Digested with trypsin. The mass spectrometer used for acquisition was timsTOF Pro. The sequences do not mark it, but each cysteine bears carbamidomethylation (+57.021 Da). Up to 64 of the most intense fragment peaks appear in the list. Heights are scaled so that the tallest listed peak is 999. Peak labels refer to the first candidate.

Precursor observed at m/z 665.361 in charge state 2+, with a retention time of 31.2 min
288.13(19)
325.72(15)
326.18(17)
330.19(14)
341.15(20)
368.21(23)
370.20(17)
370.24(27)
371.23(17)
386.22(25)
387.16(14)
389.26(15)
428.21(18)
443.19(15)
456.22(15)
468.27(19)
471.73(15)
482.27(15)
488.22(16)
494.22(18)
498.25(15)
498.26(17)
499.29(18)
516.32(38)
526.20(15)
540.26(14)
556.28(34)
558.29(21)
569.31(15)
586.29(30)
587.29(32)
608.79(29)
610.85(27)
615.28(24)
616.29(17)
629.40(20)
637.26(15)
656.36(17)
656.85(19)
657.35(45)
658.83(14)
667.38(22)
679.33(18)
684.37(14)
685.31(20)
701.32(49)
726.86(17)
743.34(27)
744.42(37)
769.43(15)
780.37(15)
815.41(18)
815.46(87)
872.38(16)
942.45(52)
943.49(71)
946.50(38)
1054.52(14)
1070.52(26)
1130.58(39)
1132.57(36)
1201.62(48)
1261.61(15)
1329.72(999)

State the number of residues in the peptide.
The peptide has 12 residues.

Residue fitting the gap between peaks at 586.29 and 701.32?
The separation is 115.03, consistent with aspartate (D) at residue mass 115.03.

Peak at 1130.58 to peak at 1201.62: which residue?
Peak-to-peak difference 71.04; matches alanine (A), residue mass 71.04.

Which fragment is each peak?
- y5, 516.32
- y6 +L, 629.40
- y7 +D, 744.42
- y8 +A, 815.46
- y10 +WE, 1130.58
- y11 +A, 1201.62
- b3 +KAW, 386.22
- b5 +EA, 586.29
- b6 +D, 701.32
- b9(2+) +LGA, 471.73
- b10 +Q, 1070.52
- y3-H2O, 370.24
- y3-NH3, 371.23
- y5-NH3, 499.29
- b3-H2O, 368.21
- prec-H2O(2+), 656.36
- prec-NH3(2+), 656.85
- prec, 1329.72
- internal AWE, 387.16

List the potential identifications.
  KAWEADLGAQLK: 99%

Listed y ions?
y5, y6, y7, y8, y10 and y11.

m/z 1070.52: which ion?
m/z 1070.52 corresponds to b10, i.e. the first 10 residues (KAWEADLGAQ), charge 1+.